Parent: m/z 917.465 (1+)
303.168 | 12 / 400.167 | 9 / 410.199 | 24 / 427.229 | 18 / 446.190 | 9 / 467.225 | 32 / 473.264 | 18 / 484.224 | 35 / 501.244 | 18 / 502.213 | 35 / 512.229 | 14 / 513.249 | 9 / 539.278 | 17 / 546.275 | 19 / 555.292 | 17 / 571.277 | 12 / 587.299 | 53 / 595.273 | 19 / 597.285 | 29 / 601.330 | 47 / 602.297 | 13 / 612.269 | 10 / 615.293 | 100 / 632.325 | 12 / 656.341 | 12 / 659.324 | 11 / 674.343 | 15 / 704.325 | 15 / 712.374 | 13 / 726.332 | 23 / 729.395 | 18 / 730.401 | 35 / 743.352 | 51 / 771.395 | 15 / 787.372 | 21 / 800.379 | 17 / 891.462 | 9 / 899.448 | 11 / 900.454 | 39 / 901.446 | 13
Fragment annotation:
303.17 y3 +QGV
473.26 y5 +GI
601.33 y7 +GA
729.40 y8 +Q
502.21 b6
615.29 b7 +I
743.35 b8 +Q
800.38 b9 +G
712.37 y8-NH3
597.29 b7-H2O
726.33 b8-NH3
587.30 a7
899.45 p-H2O
Leading candidate: GMQGAGIQGV [99%]
Chemical formula: C37H64N12O13S
Calculated mass: 916.4437 Da
Explained intensity: 48%
Backbone bonds with an ion: 7 of 9
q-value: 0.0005
Protein match: Cleavage stimulation factor subunit 2 tau variant (CSTF2T, Q9H0L4)
Residues: 527-536

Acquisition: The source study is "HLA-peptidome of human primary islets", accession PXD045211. Source organism: Homo sapiens. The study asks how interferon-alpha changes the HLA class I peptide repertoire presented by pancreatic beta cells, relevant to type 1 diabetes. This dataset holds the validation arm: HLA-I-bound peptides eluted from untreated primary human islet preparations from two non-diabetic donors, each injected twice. Recorded for this sample: material: pancreatic islets; clinical group: non-diabetic donor; treatment: none (untreated); extract: HLA class I-bound peptides (W6/32 immunoprecipitation). Enzyme field: none; sample not digested. Acquisition was done on timsTOF SCP.